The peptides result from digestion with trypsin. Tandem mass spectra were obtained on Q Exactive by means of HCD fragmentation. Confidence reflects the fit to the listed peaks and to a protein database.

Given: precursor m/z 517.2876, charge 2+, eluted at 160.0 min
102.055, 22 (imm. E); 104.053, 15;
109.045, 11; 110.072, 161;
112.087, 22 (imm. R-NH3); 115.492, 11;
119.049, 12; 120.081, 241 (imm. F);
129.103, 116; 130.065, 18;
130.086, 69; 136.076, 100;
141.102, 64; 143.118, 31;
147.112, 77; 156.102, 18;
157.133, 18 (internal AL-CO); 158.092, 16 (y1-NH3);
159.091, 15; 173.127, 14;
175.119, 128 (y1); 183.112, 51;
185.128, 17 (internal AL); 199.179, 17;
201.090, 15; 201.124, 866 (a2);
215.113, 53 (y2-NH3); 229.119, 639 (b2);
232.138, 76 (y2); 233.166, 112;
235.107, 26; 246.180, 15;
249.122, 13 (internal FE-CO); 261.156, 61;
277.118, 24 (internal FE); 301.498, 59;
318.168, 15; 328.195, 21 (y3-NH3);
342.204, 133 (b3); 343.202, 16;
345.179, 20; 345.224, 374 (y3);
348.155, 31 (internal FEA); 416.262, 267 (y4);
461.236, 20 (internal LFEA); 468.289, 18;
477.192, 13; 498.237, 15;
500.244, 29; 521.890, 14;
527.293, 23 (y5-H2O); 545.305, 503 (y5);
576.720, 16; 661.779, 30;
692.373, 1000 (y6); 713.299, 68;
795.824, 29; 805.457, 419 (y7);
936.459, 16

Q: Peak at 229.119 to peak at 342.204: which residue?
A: It works out to 113.085, which fits leucine or isoleucine (L/I) (residue mass 113.084).

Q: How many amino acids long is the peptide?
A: 9 amino acid residues.

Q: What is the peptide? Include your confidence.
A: DLLFEALGR (prob. 99%)